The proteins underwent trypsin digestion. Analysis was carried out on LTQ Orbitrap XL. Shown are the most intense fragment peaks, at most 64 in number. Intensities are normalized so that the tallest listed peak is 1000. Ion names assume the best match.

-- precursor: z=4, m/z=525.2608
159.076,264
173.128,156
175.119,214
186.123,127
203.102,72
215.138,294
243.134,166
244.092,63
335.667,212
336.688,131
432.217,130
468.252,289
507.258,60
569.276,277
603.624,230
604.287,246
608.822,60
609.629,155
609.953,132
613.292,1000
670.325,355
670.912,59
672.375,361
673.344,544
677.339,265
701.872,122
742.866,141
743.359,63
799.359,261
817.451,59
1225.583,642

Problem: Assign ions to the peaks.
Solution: 159.076 = b2, 175.119 = y1, 215.138 = TL internal, 243.134 = IE internal, 244.092 = EN internal, 335.667 = y5^2, 432.217 = y3, 507.258 = y8^2, 569.276 = y4, 604.287 = y10-H2O^2, 609.629 = y15^3, 613.292 = y10^2, 670.325 = y5, 677.339 = y11^2, 742.866 = y12^2, 799.359 = y6, 1225.583 = y10

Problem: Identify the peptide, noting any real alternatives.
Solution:
#1 SAIENVMKPDTLETHQER [almost certain, 99%]

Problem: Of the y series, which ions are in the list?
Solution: y1, y3, y4, y5, y6, y8, y10, y11, y12 and y15.

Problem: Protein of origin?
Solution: Carboxy-S-adenosyl-L-methionine synthase (cmoA, Q88MX7), residues 205 to 222.

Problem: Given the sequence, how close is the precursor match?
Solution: The calculated m/z is 525.2613, so the error is -0.9 ppm.